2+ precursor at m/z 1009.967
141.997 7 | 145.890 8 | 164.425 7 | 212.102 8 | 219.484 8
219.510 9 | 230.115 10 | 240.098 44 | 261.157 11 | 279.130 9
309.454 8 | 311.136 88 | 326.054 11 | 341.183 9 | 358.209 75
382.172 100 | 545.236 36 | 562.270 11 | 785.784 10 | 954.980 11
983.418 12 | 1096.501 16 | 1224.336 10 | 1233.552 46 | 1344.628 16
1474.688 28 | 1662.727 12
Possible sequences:
1. AN[-17.0265]AAAYLQHLTYMDDPNK (leaning, 70%)
2. none of these (doubtful, 30%)
Neutral mass: 2017.919 Da
Peak assignments:
141.997 7 ? | 145.890 8 ? | 164.425 7 ? | 212.102 8 a3 | 219.484 8 ?
219.510 9 ? | 230.115 10 ? | 240.098 44 b3 | 261.157 11 y2 | 279.130 9 ?
309.454 8 ? | 311.136 88 b4 | 326.054 11 ? | 341.183 9 y3-NH3 | 358.209 75 y3
382.172 100 b5 | 545.236 36 b6 | 562.270 11 ? | 785.784 10 ? | 954.980 11 ?
983.418 12 y8 | 1096.501 16 y9 | 1224.336 10 ? | 1233.552 46 y10 | 1344.628 16 ?
1474.688 28 y12 | 1662.727 12 ?

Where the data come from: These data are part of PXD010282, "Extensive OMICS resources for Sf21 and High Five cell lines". Species listed for the study: Spodoptera frugiperda and Trichoplusia ni. The enzyme used for digestion was trypsin. Multiply charged fragments may be listed at their singly charged m/z, since the data were charge-deconvoluted.